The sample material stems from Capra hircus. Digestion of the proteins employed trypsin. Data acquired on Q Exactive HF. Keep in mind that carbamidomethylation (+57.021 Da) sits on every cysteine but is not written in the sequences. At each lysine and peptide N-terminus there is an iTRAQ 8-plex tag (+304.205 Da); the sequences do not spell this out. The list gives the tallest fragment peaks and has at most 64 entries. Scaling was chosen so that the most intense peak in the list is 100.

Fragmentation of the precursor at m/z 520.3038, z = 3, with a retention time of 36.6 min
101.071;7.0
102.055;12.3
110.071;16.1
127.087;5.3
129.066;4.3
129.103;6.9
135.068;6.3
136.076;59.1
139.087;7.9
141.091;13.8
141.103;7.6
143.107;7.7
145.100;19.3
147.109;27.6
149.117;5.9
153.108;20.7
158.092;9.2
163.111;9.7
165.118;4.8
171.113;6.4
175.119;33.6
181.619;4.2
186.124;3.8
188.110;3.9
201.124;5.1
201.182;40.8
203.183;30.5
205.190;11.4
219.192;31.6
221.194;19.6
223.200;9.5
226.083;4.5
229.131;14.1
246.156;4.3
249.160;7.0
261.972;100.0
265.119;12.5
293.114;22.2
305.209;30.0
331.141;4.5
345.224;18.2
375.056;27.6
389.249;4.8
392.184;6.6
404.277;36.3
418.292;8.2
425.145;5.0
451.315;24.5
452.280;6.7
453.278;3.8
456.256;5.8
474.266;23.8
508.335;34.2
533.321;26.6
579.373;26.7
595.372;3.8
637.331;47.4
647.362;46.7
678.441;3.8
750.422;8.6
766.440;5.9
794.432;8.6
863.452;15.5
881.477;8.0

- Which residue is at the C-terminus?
  Lysine (K).

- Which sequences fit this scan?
  VENFSVAGK [secure, 99%]

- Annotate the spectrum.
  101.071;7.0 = n/a
102.055;12.3 = imm E
110.071;16.1 = n/a
127.087;5.3 = n/a
129.066;4.3 = n/a
129.103;6.9 = n/a
135.068;6.3 = n/a
136.076;59.1 = n/a
139.087;7.9 = n/a
141.091;13.8 = n/a
141.103;7.6 = n/a
143.107;7.7 = n/a
145.100;19.3 = n/a
147.109;27.6 = n/a
149.117;5.9 = n/a
153.108;20.7 = n/a
158.092;9.2 = n/a
163.111;9.7 = n/a
165.118;4.8 = n/a
171.113;6.4 = n/a
175.119;33.6 = n/a
181.619;4.2 = n/a
186.124;3.8 = n/a
188.110;3.9 = n/a
201.124;5.1 = n/a
201.182;40.8 = n/a
203.183;30.5 = n/a
205.190;11.4 = n/a
219.192;31.6 = n/a
221.194;19.6 = n/a
223.200;9.5 = n/a
226.083;4.5 = n/a
229.131;14.1 = n/a
246.156;4.3 = y2-NH3++
249.160;7.0 = n/a
261.972;100.0 = n/a
265.119;12.5 = n/a
293.114;22.2 = n/a
305.209;30.0 = intact tag
331.141;4.5 = n/a
345.224;18.2 = n/a
375.056;27.6 = n/a
389.249;4.8 = n/a
392.184;6.6 = n/a
404.277;36.3 = b1
418.292;8.2 = n/a
425.145;5.0 = n/a
451.315;24.5 = y1
452.280;6.7 = n/a
453.278;3.8 = n/a
456.256;5.8 = n/a
474.266;23.8 = n/a
508.335;34.2 = y2
533.321;26.6 = b2
579.373;26.7 = y3
595.372;3.8 = n/a
637.331;47.4 = n/a
647.362;46.7 = b3
678.441;3.8 = y4
750.422;8.6 = n/a
766.440;5.9 = a4
794.432;8.6 = b4
863.452;15.5 = b5-H2O
881.477;8.0 = n/a

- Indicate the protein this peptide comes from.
  Stonin-1 (STON1, A0A8C2P1Y4), residues 331 to 339.

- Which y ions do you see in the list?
  y1, y2, y3 and y4.

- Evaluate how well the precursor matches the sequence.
  The calculated m/z is 520.3065, so the error is -5.2 ppm.